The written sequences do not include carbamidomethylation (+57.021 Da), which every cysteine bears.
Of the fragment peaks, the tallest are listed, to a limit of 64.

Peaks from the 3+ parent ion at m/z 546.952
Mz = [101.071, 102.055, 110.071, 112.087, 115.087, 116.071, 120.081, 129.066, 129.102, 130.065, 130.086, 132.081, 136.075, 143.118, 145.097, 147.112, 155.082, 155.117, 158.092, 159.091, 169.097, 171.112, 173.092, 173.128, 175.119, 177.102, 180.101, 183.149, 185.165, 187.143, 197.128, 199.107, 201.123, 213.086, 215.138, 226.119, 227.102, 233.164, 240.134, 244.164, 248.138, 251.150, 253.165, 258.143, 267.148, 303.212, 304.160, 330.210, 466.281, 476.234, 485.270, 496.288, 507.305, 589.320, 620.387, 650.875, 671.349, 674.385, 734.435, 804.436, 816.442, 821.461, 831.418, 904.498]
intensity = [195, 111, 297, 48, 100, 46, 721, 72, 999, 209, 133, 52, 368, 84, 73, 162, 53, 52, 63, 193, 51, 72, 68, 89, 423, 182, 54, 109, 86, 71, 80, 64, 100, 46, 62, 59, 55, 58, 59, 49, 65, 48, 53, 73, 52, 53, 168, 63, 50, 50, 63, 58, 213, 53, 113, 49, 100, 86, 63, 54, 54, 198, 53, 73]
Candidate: KVAADWM(ox)SNLGFKR
Confidence: 99%
Modified residues: oxidation on M7
Calculated monoisotopic mass: 1637.8348 Da
Share of listed intensity explained: 31%
Source protein: Formin-like protein 1 (FMNL1, O95466)
Position in protein: 99-112
Measured neutral mass: 1637.834 Da
Residues the ladder does not order: K1-D5, G11-F12
Annotated peaks: 112.087 is immonium R-NH3 | 120.081 is immonium F | 158.092 is y1-NH3 | 159.091 is immonium W | 175.119 is y1 | 303.212 is y2 | 476.234 is y8-NH3 2+ | 485.270 is b5 | 507.305 is y4 | 620.387 is y5 | 671.349 is b6 | 734.435 is y6 | 804.436 is y7-NH3 | 821.461 is y7 | 904.498 is y8-CH4SO

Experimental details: This sample is of Homo sapiens origin. Recorded for this sample: material: peripheral blood mononuclear cells; treatment: inflammatory stimulation plus dexamethasone; extract: cytoplasmic proteins. The digesting enzyme was trypsin. The data were collected using HCD fragmentation.